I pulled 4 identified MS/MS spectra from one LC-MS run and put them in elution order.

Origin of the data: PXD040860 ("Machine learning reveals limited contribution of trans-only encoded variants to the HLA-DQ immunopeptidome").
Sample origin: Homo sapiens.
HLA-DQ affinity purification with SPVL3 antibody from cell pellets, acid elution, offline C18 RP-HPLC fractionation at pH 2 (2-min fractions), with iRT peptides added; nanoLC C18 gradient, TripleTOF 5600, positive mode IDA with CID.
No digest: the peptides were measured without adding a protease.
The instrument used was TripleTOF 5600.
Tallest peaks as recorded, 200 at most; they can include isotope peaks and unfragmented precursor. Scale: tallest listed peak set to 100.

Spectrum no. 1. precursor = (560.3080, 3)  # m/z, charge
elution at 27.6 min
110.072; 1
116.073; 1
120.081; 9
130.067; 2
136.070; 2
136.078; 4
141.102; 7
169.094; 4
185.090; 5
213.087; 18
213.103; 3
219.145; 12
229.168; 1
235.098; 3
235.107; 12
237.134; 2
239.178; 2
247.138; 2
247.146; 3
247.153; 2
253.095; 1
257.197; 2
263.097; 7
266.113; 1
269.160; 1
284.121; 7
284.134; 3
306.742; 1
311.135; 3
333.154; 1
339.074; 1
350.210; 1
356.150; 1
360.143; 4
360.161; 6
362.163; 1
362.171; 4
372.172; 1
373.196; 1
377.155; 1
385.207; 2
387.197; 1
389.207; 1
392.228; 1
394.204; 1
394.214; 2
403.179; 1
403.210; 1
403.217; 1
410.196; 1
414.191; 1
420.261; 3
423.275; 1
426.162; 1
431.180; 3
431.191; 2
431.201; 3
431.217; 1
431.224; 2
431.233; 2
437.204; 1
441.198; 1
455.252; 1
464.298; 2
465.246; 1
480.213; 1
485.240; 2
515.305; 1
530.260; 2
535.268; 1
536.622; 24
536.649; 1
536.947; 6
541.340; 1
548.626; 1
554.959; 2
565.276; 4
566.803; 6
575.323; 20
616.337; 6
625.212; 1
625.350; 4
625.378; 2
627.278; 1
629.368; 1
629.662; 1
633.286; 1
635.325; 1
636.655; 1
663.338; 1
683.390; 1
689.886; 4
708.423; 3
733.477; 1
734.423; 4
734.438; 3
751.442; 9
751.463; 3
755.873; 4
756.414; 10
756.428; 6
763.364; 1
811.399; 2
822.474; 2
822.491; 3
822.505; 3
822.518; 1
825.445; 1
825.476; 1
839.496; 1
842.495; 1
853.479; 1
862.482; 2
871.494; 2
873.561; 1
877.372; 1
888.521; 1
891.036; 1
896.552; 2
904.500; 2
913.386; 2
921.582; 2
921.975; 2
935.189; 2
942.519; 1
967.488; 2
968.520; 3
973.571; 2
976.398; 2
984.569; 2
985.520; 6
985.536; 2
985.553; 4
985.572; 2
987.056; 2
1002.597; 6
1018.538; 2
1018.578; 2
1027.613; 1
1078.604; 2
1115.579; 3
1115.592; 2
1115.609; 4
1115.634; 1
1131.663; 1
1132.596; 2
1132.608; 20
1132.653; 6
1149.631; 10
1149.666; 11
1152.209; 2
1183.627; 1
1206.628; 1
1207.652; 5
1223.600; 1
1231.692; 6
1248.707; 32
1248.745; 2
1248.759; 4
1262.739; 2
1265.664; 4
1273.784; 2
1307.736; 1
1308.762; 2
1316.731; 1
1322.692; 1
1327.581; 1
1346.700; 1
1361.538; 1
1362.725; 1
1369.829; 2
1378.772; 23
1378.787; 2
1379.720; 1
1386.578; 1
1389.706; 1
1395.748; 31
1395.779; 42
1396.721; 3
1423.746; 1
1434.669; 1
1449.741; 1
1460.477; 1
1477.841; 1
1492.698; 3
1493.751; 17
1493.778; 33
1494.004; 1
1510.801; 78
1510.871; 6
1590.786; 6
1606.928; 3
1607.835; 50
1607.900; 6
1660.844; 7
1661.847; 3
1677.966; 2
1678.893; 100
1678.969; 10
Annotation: 120.081 F immonium; 136.078 Y immonium; 141.102 a2; 169.094 b2; 266.113 b3-H2O; 284.121 b3; 362.171 int DFV; 420.261 y7++; 431.191 b4; 530.260 b5; 536.622 y13+++; 566.803 y9-NH3++; 575.323 y9++; 616.337 y10-NH3++; 689.886 y11-NH3++; 751.463 y6-NH3; 822.491 y7-NH3; 985.553 y8-NH3; 1002.597 y8; 1132.608 y9-NH3; 1149.666 y9; 1231.692 y10-NH3; 1248.707 y10; 1378.772 y11-NH3; 1395.779 y11; 1493.778 y12-NH3; 1510.801 y12; 1607.900 y13; 1678.893 prec
Ranked matches:
#1 APDFVFYAPRLRIN | almost certain, 99%
Precursor error: +1.8 ppm
Backbone bonds with an ion: 7 of 13
Measured neutral mass: 1677.902 Da

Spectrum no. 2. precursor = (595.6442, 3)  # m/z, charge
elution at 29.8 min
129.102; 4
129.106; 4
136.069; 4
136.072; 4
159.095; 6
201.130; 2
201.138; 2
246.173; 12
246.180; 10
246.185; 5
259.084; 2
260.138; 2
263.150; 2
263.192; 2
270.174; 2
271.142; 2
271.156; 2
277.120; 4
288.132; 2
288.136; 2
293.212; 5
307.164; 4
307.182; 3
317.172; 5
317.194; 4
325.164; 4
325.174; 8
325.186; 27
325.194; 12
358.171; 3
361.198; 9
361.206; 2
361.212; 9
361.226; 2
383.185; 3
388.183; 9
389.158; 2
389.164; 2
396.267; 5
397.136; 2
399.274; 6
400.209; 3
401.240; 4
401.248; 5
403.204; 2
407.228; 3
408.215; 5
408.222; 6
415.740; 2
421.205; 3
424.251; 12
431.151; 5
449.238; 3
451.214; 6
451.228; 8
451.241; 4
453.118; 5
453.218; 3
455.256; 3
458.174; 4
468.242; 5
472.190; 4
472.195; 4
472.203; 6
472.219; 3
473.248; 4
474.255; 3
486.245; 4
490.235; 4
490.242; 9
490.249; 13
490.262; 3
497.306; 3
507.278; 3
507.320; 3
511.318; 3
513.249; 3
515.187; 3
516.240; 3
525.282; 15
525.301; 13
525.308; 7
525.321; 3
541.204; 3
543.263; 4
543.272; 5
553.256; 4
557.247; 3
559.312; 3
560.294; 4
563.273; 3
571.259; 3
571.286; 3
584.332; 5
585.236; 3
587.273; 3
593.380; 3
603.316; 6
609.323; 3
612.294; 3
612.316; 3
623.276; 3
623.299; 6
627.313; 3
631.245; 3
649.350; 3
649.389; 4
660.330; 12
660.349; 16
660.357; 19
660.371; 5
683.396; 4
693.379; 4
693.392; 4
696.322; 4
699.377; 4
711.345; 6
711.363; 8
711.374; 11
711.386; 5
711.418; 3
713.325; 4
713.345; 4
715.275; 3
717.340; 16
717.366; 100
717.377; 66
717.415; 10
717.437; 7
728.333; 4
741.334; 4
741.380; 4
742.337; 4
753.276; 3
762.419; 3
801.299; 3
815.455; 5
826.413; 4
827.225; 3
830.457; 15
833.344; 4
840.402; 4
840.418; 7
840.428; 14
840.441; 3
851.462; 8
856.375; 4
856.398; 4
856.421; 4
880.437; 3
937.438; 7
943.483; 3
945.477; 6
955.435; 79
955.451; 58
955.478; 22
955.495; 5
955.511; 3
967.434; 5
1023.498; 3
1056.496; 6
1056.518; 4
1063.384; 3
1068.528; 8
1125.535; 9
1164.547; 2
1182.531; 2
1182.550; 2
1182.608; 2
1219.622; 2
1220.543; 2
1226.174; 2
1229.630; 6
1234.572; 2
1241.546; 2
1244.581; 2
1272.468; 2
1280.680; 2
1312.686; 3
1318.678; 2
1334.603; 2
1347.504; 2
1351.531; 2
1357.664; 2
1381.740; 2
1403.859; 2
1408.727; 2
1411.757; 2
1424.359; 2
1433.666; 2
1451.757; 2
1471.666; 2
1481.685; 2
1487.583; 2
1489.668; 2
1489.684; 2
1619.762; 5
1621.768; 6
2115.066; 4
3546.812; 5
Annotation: 129.102 y1-H2O; 246.180 y2; 325.186 b3; 361.212 y3; 407.228 b4-NH3; 415.740 y8++; 424.251 b4; 473.248 y9++; 490.249 y4; 497.306 a5; 516.240 int VTWE; 525.301 b5; 612.316 int PQVTW; 660.357 y6; 693.379 b6-H2O; 699.377 y7-H2O; 711.386 b6; 717.377 y7; 830.457 y8; 840.428 b7; 937.438 b8-H2O; 945.477 y9; 955.451 b8; 1056.518 y10-H2O; 1068.528 b9; 1125.535 b10; 1164.547 b11-H2O; 1621.768 b15-NH3
Ranked matches:
#1 VPQVTWEDIGGLEDVK | almost certain, 98%
Precursor error: +6.5 ppm
Backbone bonds with an ion: 11 of 15
Measured neutral mass: 1783.911 Da

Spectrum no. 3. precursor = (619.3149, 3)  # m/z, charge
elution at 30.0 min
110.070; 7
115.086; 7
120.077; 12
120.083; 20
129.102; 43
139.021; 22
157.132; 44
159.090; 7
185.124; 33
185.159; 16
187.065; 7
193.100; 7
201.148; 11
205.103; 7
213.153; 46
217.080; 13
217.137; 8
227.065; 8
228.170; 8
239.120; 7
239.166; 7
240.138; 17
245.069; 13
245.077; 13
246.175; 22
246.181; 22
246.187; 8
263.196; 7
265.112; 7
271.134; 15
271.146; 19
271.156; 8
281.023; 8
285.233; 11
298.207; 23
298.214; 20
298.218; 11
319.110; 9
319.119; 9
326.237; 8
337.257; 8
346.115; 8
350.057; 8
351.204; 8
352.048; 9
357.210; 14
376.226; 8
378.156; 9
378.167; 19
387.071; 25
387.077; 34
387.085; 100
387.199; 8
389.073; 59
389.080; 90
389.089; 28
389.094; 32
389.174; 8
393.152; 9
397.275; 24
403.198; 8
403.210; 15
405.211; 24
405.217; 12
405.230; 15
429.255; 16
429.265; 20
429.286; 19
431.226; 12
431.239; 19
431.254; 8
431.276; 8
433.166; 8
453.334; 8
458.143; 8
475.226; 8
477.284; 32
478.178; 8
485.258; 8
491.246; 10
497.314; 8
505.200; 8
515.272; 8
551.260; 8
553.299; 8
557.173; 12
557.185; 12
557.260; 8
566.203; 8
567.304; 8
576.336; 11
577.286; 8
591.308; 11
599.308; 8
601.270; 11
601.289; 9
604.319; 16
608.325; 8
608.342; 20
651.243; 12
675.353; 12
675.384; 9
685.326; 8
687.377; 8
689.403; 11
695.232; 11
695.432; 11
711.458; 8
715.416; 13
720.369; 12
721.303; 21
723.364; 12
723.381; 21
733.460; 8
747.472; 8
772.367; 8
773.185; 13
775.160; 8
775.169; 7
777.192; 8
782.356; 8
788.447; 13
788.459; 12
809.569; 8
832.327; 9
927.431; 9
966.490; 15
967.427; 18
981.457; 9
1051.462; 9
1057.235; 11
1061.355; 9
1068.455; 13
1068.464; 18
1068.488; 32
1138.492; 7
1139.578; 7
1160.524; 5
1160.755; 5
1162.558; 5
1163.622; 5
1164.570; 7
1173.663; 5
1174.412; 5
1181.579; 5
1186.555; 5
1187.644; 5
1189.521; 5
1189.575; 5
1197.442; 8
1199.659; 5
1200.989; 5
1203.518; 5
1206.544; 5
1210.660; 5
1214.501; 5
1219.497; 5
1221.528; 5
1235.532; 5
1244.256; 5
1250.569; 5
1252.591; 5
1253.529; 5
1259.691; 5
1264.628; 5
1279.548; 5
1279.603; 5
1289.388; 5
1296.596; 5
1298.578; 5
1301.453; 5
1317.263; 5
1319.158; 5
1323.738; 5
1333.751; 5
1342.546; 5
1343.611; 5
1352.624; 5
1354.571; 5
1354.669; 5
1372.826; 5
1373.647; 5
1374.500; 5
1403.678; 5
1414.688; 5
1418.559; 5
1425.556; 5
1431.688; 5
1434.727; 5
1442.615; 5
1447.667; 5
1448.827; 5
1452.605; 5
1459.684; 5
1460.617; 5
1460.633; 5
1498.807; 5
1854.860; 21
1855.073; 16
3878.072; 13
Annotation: 120.083 F immonium; 157.132 a2; 228.170 y2-H2O; 246.181 y2; 298.214 b3; 357.210 y3-NH3; 397.275 b4; 475.226 y8-H2O++; 591.308 y5-NH3; 608.342 y5; 675.384 b6; 723.364 y6; 788.459 b7; 967.427 y8; 1051.462 y9-NH3; 1068.488 y9; 1181.579 y10; 1279.548 y11-NH3; 1296.596 y11; 1442.615 y12-NH3; 1459.684 y12
Ranked matches:
#1 AILVYDITDEDSFQKV | almost certain, 99%
Precursor error: -1.2 ppm
Backbone bonds with an ion: 9 of 15
Measured neutral mass: 1854.923 Da

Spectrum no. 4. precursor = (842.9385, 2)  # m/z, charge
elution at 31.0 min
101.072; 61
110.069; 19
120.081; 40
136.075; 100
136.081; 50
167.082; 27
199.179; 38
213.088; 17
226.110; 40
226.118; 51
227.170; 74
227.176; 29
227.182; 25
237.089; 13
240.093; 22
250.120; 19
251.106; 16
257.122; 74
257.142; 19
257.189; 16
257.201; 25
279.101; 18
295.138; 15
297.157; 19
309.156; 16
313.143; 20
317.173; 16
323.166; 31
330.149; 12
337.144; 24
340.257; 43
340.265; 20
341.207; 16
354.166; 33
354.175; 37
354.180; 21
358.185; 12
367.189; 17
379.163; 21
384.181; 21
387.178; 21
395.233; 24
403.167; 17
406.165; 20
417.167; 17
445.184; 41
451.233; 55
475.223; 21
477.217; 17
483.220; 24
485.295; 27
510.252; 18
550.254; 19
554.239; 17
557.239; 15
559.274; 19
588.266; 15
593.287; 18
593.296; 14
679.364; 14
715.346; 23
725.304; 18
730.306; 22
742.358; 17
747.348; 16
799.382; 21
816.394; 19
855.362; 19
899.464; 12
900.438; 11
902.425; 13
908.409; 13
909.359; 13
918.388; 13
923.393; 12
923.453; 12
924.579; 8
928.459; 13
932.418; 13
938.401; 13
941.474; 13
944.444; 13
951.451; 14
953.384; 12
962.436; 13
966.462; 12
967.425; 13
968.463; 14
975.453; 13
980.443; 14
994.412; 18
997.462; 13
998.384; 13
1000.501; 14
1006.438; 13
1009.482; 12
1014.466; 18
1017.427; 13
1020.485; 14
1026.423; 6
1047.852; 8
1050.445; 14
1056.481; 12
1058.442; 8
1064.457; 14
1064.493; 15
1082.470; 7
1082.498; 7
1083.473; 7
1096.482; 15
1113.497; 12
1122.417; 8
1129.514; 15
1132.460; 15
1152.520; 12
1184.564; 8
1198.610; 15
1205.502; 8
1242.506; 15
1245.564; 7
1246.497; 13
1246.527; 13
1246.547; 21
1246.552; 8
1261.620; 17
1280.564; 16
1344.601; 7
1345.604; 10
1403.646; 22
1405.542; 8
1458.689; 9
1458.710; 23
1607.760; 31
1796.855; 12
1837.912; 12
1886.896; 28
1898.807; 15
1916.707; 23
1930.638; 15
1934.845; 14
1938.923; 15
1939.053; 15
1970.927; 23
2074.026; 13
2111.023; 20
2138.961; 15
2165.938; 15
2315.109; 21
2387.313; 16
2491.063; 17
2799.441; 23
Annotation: 120.081 F immonium; 136.075 Y immonium; 199.179 a2; 227.176 b2; 340.257 b3; 510.252 y4; 855.362 y7; 968.463 y8; 1246.547 y10; 1345.604 y11; 1458.710 y12
Ranked matches:
#1 IILVYDITDEKSFE | highly likely, 90%
Precursor error: +1.0 ppm
Backbone bonds with an ion: 6 of 13
Measured neutral mass: 1683.862 Da